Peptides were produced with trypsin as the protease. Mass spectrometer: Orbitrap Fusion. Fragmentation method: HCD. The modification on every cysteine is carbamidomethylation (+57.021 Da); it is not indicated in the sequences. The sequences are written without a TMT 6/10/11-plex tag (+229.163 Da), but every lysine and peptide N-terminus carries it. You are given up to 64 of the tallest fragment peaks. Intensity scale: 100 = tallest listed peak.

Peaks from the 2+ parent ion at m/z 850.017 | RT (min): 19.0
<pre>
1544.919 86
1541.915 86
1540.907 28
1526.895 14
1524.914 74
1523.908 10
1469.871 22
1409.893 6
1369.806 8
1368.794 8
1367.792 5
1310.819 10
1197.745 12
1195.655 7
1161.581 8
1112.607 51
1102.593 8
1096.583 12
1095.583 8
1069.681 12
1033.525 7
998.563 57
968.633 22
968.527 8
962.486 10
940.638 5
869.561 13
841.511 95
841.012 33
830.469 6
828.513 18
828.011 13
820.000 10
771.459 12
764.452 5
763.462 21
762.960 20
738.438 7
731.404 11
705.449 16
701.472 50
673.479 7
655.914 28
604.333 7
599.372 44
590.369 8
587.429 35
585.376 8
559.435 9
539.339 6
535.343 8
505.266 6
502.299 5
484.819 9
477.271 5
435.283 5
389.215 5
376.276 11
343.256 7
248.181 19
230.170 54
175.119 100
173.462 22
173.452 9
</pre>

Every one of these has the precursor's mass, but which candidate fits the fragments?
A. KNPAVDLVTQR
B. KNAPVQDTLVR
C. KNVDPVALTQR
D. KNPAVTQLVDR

Select D (KNPAVTQLVDR).

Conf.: 0.99
Fragment assignments: y1 = 175.119 | tag ion = 230.170 | y3 = 389.215 | b5^2+ = 484.819 | y4 = 502.299 | b6^2+ = 535.343 | a1 = 559.435 | b1 = 587.429 | b7-H2O^2+ = 590.369 | b7^2+ = 599.372 | b8^2+ = 655.914 | a2 = 673.479 | b2 = 701.472 | b9^2+ = 705.449 | y6 = 731.404 | b10^2+ = 762.960 | b10^2+ iso1 = 763.462 | y7 = 830.469 | precursor-H2O^2+ = 841.012 | precursor-NH3^2+ = 841.511 | b4 = 869.561 | a5 = 940.638 | b5 = 968.633 | y9 = 998.563 | b6 = 1069.681 | y10-NH3 = 1095.583 | y10 = 1112.607 | b7 = 1197.745 | b8 = 1310.819 | b9 = 1409.893 | b10 = 1524.914